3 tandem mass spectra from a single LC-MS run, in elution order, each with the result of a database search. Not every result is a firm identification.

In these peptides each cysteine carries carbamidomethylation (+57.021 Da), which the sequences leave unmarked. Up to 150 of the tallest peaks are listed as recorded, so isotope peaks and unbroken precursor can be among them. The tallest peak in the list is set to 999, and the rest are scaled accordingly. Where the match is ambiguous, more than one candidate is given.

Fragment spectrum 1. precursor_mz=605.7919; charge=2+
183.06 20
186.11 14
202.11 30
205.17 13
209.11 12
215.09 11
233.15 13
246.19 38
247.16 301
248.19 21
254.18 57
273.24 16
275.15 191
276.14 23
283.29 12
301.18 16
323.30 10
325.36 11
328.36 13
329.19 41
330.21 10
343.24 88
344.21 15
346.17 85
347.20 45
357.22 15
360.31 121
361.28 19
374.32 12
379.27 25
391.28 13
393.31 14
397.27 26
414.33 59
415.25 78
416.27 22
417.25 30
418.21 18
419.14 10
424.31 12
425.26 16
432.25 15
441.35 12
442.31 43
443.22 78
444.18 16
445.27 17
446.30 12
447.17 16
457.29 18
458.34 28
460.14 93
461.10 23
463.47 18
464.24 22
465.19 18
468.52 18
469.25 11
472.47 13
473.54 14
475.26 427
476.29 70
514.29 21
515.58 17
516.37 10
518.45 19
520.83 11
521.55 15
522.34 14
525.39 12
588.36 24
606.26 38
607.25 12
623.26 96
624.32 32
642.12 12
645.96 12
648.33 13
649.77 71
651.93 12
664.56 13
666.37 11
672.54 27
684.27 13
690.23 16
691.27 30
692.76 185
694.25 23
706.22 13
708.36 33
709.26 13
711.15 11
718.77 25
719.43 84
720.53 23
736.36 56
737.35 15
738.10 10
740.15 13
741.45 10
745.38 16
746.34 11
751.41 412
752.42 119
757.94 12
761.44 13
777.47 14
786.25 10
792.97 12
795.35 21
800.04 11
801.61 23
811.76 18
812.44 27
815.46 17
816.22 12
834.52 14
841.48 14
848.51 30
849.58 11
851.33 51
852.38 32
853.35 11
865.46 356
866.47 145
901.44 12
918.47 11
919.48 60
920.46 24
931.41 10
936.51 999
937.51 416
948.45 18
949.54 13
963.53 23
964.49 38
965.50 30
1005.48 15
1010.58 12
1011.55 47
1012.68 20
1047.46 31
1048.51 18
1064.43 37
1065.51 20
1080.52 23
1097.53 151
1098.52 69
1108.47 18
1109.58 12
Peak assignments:
- y3, 360.31
- y4, 475.26
- y5, 588.36
- y6, 751.41
- y7, 866.47
- y8, 937.51
- y9, 1097.53
- b4, 460.14
- b5, 623.26
- b6, 736.36
- b7, 851.33
- b9, 1064.43
- y3-NH3, 343.24
- y4-NH3, 458.34
- y7-H2O, 848.51
- y8-H2O, 919.48
- y9-NH3, 1080.52
- b4-H2O, 442.31
- b4-NH3, 443.22
- b6-NH3, 719.43
- b9-NH3, 1047.46
- a6, 708.36
- y3 isotope, 361.28
- b4-NH3 isotope, 444.18
- b4 isotope, 461.10
- y4 isotope, 476.29
- b5 isotope, 624.32
- b6-NH3 isotope, 720.53
- b6 isotope, 737.35
- y6 isotope, 752.42
- y7-H2O isotope, 849.58
- b7 isotope, 852.38
- b9-NH3 isotope, 1048.51
- b9 isotope, 1065.51
- y9 isotope, 1098.52
Peptide call: LCAN[Deamidated]YIDNVK
Assignment confidence: moderate, 65%
Observed mass: 1209.569 Da

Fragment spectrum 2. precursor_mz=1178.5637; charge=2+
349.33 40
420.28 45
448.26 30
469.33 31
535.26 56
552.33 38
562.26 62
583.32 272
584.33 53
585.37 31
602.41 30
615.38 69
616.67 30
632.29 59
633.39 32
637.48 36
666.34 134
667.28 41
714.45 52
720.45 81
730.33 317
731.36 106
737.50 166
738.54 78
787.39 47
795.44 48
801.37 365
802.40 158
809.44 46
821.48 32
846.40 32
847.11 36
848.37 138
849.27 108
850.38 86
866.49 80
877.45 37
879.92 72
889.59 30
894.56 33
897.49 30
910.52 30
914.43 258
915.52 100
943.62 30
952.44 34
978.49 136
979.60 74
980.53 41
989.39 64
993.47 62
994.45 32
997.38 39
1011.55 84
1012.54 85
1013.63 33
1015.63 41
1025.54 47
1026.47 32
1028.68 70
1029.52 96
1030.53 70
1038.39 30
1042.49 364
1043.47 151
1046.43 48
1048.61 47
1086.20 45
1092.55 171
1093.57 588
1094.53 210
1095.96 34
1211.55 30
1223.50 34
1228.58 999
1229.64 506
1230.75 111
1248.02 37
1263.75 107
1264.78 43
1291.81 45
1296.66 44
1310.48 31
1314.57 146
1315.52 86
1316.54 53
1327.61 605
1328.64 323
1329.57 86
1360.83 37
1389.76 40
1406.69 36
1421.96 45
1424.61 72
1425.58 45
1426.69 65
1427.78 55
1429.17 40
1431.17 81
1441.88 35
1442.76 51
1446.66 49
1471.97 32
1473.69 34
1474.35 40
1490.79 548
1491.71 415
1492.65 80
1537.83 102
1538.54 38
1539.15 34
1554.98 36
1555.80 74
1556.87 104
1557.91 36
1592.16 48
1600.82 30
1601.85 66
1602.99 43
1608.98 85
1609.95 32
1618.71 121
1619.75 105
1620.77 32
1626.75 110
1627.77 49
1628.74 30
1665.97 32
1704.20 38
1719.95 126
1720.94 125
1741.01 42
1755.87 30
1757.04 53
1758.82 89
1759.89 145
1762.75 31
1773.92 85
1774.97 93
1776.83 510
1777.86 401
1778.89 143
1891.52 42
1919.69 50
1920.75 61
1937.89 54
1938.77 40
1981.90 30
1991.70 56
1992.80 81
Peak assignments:
- b6, 637.48
- b8, 866.49
- b9, 1029.52
- b12, 1314.57
- b13, 1442.76
- b14, 1555.80
- b15, 1626.75
- b5-H2O, 562.26
- b7-H2O, 720.45
- b8-H2O, 848.37
- b9-H2O, 1011.55
- b9-NH3, 1012.54
- b12-H2O, 1296.66
- b13-H2O, 1424.61
- b14-H2O, 1537.83
- a5, 552.33
- b9-NH3 isotope, 1013.63
- b9 isotope, 1030.53
- b12 isotope, 1315.52
- b15 isotope, 1627.77
Peptide call: YTDTVGTQYVADQLAMYASTR picked at isotope +2
Assignment confidence: moderate, 75%
Observed mass: 2355.113 Da (M+2 peak)

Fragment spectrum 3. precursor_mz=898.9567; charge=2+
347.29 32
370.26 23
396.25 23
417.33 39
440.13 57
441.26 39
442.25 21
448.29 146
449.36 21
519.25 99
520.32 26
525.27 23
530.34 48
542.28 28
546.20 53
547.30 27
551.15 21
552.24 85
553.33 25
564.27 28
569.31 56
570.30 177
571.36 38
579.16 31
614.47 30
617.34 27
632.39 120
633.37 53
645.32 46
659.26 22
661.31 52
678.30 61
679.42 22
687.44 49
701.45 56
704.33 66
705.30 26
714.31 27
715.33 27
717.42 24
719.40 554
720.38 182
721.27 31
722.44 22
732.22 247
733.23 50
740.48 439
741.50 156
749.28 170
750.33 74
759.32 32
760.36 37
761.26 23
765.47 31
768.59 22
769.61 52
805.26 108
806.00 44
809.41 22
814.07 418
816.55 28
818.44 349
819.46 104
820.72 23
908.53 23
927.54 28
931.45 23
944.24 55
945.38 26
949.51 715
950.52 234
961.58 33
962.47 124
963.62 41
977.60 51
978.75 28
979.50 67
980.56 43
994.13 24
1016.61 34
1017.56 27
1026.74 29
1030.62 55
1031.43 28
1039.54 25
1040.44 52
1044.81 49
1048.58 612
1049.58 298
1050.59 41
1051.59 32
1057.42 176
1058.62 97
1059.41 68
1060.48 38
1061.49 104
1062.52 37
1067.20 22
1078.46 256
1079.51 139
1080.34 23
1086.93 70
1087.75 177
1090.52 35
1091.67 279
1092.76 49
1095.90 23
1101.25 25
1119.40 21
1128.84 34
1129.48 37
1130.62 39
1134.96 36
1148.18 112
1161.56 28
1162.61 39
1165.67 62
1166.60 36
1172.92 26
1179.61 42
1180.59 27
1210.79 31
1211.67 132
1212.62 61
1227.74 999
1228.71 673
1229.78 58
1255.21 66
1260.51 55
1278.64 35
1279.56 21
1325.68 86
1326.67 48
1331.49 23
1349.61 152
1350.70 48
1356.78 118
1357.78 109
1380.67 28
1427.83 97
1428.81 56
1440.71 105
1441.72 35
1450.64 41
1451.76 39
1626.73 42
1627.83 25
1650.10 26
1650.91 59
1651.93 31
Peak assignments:
- y3, 347.29
- y4, 448.29
- y5, 519.25
- y6, 632.39
- y7, 719.40
- y8, 818.44
- y9, 949.51
- y10, 1048.58
- y11, 1211.67
- y12, 1325.68
- y13, 1440.71
- y14, 1626.73
- y14(2+), 814.07
- b6, 749.28
- b8, 979.50
- b9, 1078.46
- b11, 1278.64
- b12, 1349.61
- b13, 1450.64
- y10-H2O, 1030.62
- b5-NH3, 569.31
- b6-NH3, 732.22
- b8-NH3, 962.47
- b9-NH3, 1061.49
- y4 isotope, 449.36
- y5 isotope, 520.32
- y6 isotope, 633.37
- y7 isotope, 720.38
- b6-NH3 isotope, 733.23
- b6 isotope, 750.33
- y8 isotope, 819.46
- y9 isotope, 950.52
- b8-NH3 isotope, 963.62
- b8 isotope, 980.56
- y10-H2O isotope, 1031.43
- y10 isotope, 1049.58
- b9-NH3 isotope, 1062.52
- b9 isotope, 1079.51
- y11 isotope, 1212.62
- b11 isotope, 1279.56
- y12 isotope, 1326.67
- b12 isotope, 1350.70
- y13 isotope, 1441.72
- b13 isotope, 1451.76
- y14 isotope, 1627.83
Peptide call: AVWDNYVMVSLATAEK
Assignment confidence: high, 90%
Chemical formula: C81H125N19O25S
From protein: Molybdopterin oxidoreductase (B9G79_10835, A0A1Z3N9A3)
Position in protein: 648-663
Observed mass: 1795.899 Da

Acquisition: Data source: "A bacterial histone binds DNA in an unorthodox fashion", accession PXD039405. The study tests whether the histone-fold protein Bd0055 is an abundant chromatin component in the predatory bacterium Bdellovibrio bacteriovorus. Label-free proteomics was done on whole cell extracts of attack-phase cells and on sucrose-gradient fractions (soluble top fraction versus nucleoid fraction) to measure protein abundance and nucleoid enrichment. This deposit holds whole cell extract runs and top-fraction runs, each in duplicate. Experimental condition: organism: Bdellovibrio bacteriovorus; material: cells; extract: sucrose gradient top fraction (soluble cytosolic proteins); method: LTQ Orbitrap Velos, CID, 120 min stepped gradient. Digested with trypsin. The peptide ions were fragmented by CID. Fragments were measured at unit resolution, so match them within 0.5 m/z.